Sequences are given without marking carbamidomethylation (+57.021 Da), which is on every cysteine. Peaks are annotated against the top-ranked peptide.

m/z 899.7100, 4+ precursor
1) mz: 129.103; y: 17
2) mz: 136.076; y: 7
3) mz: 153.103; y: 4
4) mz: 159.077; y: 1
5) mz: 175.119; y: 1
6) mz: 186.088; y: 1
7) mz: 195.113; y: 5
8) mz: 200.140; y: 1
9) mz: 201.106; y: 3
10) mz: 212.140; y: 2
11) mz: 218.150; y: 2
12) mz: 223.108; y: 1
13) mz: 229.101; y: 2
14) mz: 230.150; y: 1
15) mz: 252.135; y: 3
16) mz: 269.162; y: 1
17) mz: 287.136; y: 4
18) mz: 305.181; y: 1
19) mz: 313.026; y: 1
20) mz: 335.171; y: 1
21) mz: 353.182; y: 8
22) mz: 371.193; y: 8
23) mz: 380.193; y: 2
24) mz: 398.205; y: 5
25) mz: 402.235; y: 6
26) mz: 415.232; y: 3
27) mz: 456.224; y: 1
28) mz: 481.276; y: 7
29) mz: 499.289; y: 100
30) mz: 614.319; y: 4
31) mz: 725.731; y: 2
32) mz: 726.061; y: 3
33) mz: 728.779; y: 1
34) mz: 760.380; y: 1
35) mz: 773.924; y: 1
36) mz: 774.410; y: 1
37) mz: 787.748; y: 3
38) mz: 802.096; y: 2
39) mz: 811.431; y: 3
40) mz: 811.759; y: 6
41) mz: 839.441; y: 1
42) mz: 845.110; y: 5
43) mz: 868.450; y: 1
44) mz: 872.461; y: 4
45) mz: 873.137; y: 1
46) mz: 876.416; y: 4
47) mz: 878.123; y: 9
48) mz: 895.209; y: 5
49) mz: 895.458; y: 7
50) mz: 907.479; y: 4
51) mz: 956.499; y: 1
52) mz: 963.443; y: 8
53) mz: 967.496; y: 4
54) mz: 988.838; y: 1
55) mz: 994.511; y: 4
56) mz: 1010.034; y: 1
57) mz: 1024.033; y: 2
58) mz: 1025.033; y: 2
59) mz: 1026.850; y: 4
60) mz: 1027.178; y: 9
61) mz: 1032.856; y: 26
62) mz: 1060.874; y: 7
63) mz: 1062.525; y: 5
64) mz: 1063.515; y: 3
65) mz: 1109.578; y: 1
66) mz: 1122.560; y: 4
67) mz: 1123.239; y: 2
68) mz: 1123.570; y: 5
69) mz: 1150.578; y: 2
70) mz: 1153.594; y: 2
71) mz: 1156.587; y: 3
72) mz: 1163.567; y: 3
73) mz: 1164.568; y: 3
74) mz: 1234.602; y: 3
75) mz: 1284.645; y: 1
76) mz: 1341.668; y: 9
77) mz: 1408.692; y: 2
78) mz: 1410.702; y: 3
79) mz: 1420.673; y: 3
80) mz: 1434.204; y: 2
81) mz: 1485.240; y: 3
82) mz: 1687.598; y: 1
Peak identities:
* 218.150 = y2 +AK
* 305.181 = y3 +S
* 402.235 = y4 +P
* 499.289 = y5 +P
* 614.319 = y6 +D
* 876.416 = y8 +FD
* 963.443 = y9 +S
* 1062.525 = y10 +V
* 1163.567 = y11 +T
* 1234.602 = y12 +A
* 1420.673 = y14 +GE
* 895.458 = y17^2 +KLK
* 1060.874 = y29^3
* 1122.560 = y31^3 +GQ
* 230.150 = b2 +KT
* 415.232 = b4 +GQ
* 967.496 = b17^2
* 1024.033 = b18^2 +L
* 725.731 = b19^3 +K
* 787.748 = b21^3 +GE
* 811.431 = b22^3 +A
* 845.110 = b23^3 +T
* 878.123 = b24^3 +V
* 994.511 = b27^3 +SFD
* 1032.856 = b28^3 +D
* 129.103 = y1-H2O
* 200.140 = y2-H2O
* 481.276 = y5-H2O
* 212.140 = b2-H2O
* 269.162 = b3-H2O
* 398.205 = b4-NH3
* 895.209 = p-NH3^4
* 159.077 = internal TG
* 186.088 = internal GQ
* 195.113 = internal PP
* 201.106 = internal PM-CO
* 229.101 = internal PM
* 287.136 = internal TGQ
* 353.182 = internal PPSA
* 136.076 = Y immonium
* 726.061 = b19^3 isotope
* 811.759 = b22^3 isotope
* 1164.568 = y11 isotope
Proposed sequence: KTGQPMINLYTDRETGKLKGEATVSFDDPPSAK via the M+1 peak
Chance of being right: 90%
Alternative assignments: none
PTMs: none | Elemental formula: C156H252N42O53S | Calculated monoisotopic mass: 3593.8036 Da | Backbone bonds with an ion: 16 of 32 | Organism: Homo sapiens | Neutral mass: 3594.811 Da (M+1 peak) | Order taken from the database: K1-T2, G3-Q4, P5-G16, G20-E21, F26-D27, A32-K33

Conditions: In terms of species, the sample is from Homo sapiens. Proteins were proteolysed with trypsin. How were the ions fragmented? By HCD.